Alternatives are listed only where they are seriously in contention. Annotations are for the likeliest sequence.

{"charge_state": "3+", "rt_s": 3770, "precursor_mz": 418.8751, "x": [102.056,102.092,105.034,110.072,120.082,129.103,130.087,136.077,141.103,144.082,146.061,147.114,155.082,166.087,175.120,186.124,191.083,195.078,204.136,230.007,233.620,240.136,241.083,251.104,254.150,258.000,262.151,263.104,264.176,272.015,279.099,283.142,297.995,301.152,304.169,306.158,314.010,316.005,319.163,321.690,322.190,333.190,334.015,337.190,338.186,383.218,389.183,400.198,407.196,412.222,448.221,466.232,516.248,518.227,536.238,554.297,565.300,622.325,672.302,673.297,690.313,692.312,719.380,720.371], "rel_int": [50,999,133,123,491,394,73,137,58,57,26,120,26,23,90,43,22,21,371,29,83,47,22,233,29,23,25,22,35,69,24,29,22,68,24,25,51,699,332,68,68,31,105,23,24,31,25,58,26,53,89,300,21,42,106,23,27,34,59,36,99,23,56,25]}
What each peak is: Imm-E 102.056, Imm-F 120.082, y1-18 129.103, y1-17 130.087, Imm-Y 136.077, y1 147.114, y2-18 186.124, y2 204.136, y4(2+) 233.620, a2 251.104, int. PGV 254.150, b2 279.099, y3-18 301.152, int. GVF 304.169, y3 319.163, b3-18 389.183, b3 407.196, int. KEPG 412.222, y4-18 448.221, y4 466.232, int. PGVFN(deam) 516.248, b4-18 518.227, b4 536.238, y5 565.300, y6 622.325, b6-18 672.302, b6 690.313, y7 719.380
Assignment: DYKEPGVFN(deam)GK
P(correct): 99%
PTMs: deamidation on N9
Precursor error: +8.5 ppm
Protein: Flavin-containing monooxygenase 3 (FMO3, P31513)
Residues: 175-185
Organism: Homo sapiens
Precursor neutral mass: 1253.603 Da
Order not shown by the fragments: D1-Y2

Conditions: The sample was taken from Homo sapiens. Sample conditions: method: Q Exactive, LC-MS/MS. Protease used: trypsin. Spectra were acquired by HCD fragmentation.